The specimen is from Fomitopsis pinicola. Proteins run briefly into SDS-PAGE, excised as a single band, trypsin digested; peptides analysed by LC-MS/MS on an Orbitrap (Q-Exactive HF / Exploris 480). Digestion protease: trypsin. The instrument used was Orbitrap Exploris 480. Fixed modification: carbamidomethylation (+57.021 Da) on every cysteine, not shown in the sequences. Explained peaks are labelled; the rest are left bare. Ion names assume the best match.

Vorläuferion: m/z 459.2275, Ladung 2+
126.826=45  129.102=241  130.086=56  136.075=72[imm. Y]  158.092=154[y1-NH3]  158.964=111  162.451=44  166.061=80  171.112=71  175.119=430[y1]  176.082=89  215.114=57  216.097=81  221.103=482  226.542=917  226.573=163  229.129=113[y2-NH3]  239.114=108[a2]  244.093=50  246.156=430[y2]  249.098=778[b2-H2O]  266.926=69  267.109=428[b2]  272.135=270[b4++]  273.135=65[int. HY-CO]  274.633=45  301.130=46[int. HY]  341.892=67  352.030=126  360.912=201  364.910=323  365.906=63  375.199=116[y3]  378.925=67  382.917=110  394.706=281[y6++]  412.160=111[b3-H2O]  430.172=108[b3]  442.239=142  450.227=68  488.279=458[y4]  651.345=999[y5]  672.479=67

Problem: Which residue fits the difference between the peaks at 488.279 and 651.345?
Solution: It works out to 163.066, which fits tyrosine (Y) (residue mass 163.063).

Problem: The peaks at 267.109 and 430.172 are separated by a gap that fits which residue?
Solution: A difference of 163.063 is observed; it matches tyrosine (Y), residue mass 163.063.

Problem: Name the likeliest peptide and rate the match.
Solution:
* EHYLEAR (prob. 99%)